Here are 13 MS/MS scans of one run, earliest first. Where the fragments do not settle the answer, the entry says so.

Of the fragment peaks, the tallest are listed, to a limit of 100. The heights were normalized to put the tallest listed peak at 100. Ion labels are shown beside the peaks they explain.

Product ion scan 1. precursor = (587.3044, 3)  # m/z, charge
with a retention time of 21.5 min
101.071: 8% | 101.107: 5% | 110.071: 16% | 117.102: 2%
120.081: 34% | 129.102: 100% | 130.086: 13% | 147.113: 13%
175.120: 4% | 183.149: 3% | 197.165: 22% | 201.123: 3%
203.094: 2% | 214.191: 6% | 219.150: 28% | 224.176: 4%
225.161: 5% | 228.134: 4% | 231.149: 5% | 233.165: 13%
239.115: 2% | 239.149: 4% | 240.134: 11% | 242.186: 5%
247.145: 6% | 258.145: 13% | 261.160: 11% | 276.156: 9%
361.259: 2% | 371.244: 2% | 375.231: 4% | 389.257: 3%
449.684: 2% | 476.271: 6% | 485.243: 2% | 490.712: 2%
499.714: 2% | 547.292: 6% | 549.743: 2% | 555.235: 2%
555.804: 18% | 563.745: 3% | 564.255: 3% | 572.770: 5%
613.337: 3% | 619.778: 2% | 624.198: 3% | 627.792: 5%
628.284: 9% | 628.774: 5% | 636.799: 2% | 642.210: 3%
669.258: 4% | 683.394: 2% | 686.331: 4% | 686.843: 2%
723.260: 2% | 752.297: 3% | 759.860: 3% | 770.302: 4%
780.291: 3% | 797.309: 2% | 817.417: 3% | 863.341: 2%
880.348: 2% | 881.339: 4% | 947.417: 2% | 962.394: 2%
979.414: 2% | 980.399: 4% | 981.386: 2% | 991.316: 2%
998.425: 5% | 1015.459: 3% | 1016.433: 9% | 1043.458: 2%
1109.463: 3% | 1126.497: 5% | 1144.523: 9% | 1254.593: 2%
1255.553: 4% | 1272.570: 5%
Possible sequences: not identified

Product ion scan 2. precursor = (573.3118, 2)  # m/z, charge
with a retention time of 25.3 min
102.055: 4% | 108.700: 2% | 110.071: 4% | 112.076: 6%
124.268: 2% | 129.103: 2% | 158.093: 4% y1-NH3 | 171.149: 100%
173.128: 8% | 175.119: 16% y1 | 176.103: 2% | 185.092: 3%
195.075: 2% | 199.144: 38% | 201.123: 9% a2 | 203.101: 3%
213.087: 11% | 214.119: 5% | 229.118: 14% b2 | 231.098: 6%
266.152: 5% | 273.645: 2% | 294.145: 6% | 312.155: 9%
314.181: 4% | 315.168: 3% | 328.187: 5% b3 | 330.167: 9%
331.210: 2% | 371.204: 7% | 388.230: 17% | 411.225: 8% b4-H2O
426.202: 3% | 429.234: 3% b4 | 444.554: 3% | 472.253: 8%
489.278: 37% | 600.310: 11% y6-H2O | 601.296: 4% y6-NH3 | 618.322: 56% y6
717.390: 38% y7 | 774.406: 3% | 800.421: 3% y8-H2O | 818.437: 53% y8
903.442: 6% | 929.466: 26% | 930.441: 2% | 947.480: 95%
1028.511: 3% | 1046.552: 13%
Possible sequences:
1. DLVTVLGTDGR (0.50)
2. DLVTLVGTDGR (0.10)
The peaks leave doubt about the order of one residue pair.

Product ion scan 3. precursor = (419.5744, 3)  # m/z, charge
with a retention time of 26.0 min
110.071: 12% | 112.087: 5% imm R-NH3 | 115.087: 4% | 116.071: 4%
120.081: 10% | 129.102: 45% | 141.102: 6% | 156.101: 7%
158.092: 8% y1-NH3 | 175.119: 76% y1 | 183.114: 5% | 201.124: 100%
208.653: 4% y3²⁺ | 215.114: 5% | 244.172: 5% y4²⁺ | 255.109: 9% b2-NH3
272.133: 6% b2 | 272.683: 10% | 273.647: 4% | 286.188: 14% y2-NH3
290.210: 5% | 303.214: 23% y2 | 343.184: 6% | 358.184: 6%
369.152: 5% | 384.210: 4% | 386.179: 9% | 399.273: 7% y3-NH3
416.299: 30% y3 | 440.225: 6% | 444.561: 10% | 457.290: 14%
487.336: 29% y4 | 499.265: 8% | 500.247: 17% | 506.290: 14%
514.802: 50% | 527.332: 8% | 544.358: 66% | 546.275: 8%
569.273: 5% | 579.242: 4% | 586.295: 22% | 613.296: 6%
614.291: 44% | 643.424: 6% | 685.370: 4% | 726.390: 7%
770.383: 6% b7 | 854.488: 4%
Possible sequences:
1. RDAVQEAALKR (0.80)

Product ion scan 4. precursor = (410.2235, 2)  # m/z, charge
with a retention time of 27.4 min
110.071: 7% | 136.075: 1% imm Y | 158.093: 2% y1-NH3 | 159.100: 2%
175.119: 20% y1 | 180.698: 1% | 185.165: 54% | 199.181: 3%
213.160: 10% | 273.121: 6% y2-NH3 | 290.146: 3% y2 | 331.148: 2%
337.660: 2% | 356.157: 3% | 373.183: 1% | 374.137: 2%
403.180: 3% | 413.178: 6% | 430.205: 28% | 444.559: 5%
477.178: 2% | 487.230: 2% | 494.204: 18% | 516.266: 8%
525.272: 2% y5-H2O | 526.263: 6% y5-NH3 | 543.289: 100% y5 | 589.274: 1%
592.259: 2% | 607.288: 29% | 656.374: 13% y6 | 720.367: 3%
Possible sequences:
1. YIGVPDR (0.80)

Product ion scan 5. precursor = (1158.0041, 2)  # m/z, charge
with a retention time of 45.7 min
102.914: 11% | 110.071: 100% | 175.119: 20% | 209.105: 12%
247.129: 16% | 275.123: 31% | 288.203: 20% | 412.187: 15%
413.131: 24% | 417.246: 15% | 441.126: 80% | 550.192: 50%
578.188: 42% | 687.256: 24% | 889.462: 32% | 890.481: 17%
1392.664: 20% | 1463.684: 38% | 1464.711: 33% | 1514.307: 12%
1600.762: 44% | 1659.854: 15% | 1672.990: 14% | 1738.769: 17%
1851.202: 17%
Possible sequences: unidentified

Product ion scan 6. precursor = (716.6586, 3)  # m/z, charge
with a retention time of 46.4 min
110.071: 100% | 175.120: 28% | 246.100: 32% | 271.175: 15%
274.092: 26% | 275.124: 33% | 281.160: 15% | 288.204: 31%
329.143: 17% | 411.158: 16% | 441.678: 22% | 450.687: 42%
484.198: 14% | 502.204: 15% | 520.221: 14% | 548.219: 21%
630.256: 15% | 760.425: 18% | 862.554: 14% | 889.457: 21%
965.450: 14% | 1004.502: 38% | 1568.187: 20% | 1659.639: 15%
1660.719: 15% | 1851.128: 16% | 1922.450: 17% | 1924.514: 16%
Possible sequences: no peptide assigned

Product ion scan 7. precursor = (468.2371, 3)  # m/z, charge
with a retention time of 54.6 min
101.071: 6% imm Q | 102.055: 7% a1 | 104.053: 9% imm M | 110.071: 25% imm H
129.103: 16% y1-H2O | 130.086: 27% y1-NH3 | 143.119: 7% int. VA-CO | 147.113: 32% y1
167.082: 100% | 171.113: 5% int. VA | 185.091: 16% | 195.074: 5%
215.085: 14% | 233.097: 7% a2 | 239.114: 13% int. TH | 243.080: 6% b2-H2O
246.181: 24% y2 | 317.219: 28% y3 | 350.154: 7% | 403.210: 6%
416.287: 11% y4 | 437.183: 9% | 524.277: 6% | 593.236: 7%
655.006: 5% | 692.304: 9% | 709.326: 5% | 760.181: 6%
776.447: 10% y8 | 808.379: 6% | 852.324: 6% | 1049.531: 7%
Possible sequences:
1. EMQTHSSSVVAVK (0.90)
Formula: C58H99N17O21S | Share of listed intensity explained: 52% | Backbone bonds with an ion: 5 of 12 | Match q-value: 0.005

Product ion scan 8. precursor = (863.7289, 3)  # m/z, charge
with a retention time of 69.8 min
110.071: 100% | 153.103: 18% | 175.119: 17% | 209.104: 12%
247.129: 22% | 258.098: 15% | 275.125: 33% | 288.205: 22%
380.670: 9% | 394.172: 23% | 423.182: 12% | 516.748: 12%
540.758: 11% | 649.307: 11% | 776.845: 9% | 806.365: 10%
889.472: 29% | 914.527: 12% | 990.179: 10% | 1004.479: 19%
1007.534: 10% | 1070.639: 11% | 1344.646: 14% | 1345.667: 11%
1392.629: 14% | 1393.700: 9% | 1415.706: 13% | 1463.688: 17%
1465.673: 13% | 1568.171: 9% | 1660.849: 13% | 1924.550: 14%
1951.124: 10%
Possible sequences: no peptide assigned

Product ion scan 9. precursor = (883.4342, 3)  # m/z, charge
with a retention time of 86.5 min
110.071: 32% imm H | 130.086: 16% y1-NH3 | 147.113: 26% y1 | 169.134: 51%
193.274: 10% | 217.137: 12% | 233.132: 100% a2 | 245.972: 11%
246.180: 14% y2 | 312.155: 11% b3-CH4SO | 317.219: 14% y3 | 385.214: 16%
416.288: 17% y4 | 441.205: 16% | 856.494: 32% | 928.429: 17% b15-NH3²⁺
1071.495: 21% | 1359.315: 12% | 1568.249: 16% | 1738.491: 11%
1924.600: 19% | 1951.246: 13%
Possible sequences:
1. M[Oxidation]IDETIEEIREMQTHSSSVVAVK (0.30)
2. MIDETIEEIREM[Oxidation]QTHSSSVVAVK (0.30)
These differ only in where the modification sits.

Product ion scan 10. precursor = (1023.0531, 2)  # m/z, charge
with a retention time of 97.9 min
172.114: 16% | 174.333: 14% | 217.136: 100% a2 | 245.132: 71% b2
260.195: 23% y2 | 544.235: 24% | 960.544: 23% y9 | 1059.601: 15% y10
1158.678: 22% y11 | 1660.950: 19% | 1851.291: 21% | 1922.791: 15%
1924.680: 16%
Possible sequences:
1. MLVDSGGQVVVTNDGVTILK (0.90)
Formula: C88H153N23O30S | Share of listed intensity explained: 67% | Backbone bonds with an ion: 5 of 19 | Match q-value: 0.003

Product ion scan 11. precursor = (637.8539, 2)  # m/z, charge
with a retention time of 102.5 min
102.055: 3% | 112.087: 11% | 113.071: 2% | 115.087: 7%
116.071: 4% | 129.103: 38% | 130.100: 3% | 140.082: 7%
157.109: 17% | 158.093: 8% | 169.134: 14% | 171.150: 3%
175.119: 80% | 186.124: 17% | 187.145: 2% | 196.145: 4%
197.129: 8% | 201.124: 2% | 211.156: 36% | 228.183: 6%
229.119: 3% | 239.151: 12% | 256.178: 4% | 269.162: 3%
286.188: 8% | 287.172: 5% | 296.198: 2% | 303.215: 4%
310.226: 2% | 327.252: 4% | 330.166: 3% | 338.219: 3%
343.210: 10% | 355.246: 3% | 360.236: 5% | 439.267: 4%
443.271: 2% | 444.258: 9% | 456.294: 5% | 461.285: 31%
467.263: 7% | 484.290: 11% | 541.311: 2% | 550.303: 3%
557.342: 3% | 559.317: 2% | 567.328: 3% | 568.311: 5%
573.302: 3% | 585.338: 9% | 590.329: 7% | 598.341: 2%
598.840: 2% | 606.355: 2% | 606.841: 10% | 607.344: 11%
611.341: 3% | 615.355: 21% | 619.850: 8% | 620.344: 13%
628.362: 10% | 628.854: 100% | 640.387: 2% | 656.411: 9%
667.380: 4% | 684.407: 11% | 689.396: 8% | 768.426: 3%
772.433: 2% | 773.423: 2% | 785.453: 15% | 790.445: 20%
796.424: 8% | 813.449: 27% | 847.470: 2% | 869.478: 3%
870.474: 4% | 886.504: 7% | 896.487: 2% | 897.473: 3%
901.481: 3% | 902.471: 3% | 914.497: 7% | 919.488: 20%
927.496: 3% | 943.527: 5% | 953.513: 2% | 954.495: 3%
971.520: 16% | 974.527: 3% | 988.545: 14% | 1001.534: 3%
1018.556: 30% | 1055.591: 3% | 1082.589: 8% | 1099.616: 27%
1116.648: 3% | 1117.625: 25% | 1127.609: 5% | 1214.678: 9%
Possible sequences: unknown

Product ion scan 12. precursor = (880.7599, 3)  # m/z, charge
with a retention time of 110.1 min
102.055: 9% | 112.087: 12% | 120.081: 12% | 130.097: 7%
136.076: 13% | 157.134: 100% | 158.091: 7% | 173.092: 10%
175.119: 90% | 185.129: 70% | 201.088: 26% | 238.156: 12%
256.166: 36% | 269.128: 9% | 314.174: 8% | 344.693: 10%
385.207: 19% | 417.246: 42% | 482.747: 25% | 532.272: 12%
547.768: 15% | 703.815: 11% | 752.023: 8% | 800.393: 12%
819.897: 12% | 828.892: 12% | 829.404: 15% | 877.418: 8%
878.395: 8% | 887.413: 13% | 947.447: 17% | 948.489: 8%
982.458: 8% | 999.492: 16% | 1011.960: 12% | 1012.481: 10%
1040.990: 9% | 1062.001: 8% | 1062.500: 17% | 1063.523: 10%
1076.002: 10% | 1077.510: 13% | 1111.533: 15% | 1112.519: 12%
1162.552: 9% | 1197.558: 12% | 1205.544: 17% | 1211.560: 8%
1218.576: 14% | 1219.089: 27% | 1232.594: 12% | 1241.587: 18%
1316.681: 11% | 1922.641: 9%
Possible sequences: none found

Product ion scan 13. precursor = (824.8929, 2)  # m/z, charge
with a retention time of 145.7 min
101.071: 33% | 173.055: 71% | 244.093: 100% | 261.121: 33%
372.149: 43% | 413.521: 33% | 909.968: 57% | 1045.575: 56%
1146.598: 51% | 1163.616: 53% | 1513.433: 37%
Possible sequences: no confident match

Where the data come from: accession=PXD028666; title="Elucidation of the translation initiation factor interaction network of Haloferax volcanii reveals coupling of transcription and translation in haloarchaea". Organism: Haloferax volcanii. Nickel-chelating Sepharose affinity eluates dialyzed, trypsin digested, C18 desalted; nanoLC on 50 cm C18 column, Orbitrap Velos Pro, data-dependent CID or HCD MS/MS; Proteome Discoverer SEQUEST search. Experimental condition: material: cytoplasmic extract, nickel affinity eluate; extract: His6-tag co-affinity isolation, tryptic digest. For digestion, trypsin was used. Peptides were fragmented with HCD and the spectra were recorded on LTQ Orbitrap Velos.